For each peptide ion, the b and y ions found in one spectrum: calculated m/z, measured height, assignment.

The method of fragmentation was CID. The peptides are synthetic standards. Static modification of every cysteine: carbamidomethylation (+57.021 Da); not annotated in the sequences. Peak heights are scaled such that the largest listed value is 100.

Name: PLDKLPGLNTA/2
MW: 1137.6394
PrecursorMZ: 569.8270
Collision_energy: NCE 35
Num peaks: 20
191.1026 3 y2
211.1441 10 b2
284.1787 1 b5++
305.1456 7 y3
326.1711 9 b3
417.7578 2 b8++
418.2296 4 y4
454.2660 33 b4
464.7585 1 y9++
475.2511 19 y5
521.3006 3 y10++
525.3031 100 b10++
664.4028 5 b6
685.3879 6 y7
721.4243 2 b7
813.4828 7 y8
834.5084 24 b8
928.5098 37 y9
948.5513 6 b9
1041.5939 4 y10

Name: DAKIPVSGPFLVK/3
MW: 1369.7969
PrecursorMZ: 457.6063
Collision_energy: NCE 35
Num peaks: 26
147.1128 3 y1
187.0713 4 b2
246.1812 3 y2
263.1552 25 b5++
302.1969 18 y5++
312.6894 23 b6++
315.1663 3 b3
330.7076 19 y6++
356.2054 16 b7++
359.2653 3 y3
374.2236 63 y7++
384.7162 10 b8++
428.2504 18 b4
472.2842 7 y9++
506.3337 5 y4
525.3031 59 b5
528.8262 4 y10++
563.3188 7 b11++
592.8737 11 y11++
603.3865 31 y5
612.8530 10 b12++
624.3715 29 b6
660.4079 19 y6
711.4036 6 b7
747.4399 100 y7
768.4250 3 b8

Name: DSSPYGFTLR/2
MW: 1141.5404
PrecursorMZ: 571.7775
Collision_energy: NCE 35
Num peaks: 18
175.1190 2 y1
203.0663 2 b2
288.2030 3 y2
290.0983 5 b3
389.2507 21 y3
427.2320 100 y7++
470.7480 62 y8++
514.2640 1 y9++
536.3191 4 y4
550.2144 5 b5
593.3406 13 y5
607.2358 2 b6
754.3043 11 b7
756.4039 5 y6
853.4567 69 y7
855.3519 3 b8
940.4887 11 y8
968.4360 2 b9